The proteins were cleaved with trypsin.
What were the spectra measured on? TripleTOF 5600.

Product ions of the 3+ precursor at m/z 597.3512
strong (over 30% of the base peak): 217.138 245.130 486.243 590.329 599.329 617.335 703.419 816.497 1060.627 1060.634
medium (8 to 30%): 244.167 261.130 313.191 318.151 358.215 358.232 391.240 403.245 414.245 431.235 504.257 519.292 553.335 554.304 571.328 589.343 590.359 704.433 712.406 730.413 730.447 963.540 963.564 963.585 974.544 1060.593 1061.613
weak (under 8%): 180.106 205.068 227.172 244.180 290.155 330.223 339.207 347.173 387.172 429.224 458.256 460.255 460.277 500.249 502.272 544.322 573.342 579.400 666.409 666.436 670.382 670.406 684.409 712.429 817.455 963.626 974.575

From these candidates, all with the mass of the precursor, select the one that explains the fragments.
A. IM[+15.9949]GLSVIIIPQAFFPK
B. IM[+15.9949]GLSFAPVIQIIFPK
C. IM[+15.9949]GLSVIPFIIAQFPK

Option: C; peptide: IM[+15.9949]GLSVIPFIIAQFPK.

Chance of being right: 0.99
What each peak is: 703.419 [y6], 816.497 [y7], 590.329 [y5], 617.335 [b6], 217.138 [internal-PF-28], 599.329 [b6-18], 245.130 [internal-PF], 1060.627 [y9], 244.167 [y2], 391.240 [y3], 730.413 [b7], 318.151 [b3], 358.215 [internal-IPF], 963.564 [y8], 589.343 [a6], 519.292 [y4], 553.335 [b6-64], 712.406 [b7-18], 974.544 [b9], 313.191 [internal-IAQ], 1061.613 [y9 iso1], 403.245 [a4], 431.235 [b4], 261.130 [b2], 704.433 [y6 iso1], 205.068 [internal-M[+15.9949]G], 502.272 [y4-17], 290.155 [a3], 460.255 [internal-IAQF], 500.249 [b5-18], 347.173 [internal-AQF]